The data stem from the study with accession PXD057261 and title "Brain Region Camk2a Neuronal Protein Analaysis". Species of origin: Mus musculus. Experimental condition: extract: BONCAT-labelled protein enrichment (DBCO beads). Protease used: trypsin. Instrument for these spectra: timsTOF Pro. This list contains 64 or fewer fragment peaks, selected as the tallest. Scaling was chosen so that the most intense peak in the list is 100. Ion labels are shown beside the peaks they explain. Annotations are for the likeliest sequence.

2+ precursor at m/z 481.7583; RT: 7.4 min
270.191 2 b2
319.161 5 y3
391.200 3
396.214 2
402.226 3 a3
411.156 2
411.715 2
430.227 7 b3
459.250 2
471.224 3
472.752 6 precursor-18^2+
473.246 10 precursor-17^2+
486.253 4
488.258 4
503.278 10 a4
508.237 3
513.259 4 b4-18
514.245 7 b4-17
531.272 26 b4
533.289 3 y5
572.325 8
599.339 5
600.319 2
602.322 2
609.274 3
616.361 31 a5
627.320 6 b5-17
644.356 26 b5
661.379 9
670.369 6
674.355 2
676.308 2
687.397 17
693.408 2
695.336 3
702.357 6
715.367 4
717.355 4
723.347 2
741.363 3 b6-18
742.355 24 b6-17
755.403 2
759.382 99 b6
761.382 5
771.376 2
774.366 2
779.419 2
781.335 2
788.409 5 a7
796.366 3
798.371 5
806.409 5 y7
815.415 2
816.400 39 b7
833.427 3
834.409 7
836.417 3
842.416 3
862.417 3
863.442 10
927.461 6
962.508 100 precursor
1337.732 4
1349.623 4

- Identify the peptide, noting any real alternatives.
  RLC(cam)TLDGK
Confidence: 99%

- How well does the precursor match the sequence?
  The calculated m/z is 481.7580, so the error is +0.6 ppm.

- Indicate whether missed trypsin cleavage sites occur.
  The count is 1, after R1.

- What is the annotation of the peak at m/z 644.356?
  m/z 644.356 is b5: the first 5 residues (RLCTL), charge 1+.